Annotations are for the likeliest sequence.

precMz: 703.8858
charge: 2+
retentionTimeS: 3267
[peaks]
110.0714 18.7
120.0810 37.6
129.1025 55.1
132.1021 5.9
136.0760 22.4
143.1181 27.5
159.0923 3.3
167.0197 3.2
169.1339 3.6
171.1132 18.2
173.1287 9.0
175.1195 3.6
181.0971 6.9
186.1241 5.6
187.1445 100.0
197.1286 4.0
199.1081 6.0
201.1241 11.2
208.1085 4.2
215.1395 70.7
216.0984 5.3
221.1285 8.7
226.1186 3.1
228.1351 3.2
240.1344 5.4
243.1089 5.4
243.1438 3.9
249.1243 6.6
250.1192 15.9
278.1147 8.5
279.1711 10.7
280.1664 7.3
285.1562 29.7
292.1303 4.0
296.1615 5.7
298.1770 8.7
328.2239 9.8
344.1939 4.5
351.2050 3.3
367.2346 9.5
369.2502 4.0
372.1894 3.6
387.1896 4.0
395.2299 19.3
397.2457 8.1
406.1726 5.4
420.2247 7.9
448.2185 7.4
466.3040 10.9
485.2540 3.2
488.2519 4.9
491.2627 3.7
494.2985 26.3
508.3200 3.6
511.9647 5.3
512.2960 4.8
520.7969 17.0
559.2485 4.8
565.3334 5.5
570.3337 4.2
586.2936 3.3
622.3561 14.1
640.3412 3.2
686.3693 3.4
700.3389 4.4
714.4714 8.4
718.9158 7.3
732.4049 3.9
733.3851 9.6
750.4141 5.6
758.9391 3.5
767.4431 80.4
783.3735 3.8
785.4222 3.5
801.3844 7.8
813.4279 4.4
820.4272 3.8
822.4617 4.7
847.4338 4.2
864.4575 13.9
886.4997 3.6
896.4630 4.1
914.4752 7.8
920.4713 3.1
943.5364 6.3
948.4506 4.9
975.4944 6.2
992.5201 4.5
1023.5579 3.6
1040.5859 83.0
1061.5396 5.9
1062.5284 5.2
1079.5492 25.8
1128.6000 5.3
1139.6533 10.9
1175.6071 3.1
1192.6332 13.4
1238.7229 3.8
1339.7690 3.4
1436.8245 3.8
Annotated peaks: [(132.1021, "y1 +I"), (279.1711, "y2 +F"), (565.3334, "y5 +GKT"), (622.3561, "y6 +G"), (750.4141, "y7 +Q"), (864.4575, "y8 +N"), (992.5201, "y9 +Q"), (1079.5492, "y10 +S"), (1192.6332, "y11 +L"), (215.1395, "b2 +TL"), (328.2239, "b3 +L"), (785.4222, "b7"), (1128.6000, "b11"), (732.4049, "y7-H2O"), (733.3851, "y7-NH3"), (847.4338, "y8-NH3"), (975.4944, "y9-NH3"), (488.2519, "y9-NH3++"), (1061.5396, "y10-H2O"), (1062.5284, "y10-NH3"), (1175.6071, "y11-NH3"), (197.1286, "b2-H2O"), (397.2457, "b4-H2O"), (187.1445, "a2"), (243.1089, "int. QGG"), (243.1438, "int. GGK"), (344.1939, "int. GGKT"), (120.0810, "imm. F")]
Interpretation: TLLSQNQGGKTFI
Reliability: firm
Modified residues: none | Molecular formula: C62H103N17O20 | Calculated mass: 1405.7565 Da | Error: +0.4 ppm | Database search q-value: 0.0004 | Source protein: Glutathione S-transferase P (GSTP1, P09211) | Organism: Homo sapiens

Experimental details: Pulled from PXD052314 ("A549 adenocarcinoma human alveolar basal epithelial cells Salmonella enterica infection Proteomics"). Species in the dataset: Escherichia coli and Homo sapiens. Experimental condition: strain: A549; material: cells. Peptides analyzed as is, no protease digest. The peptide ions were fragmented by HCD; the mass spectrometer was Orbitrap Exploris 480.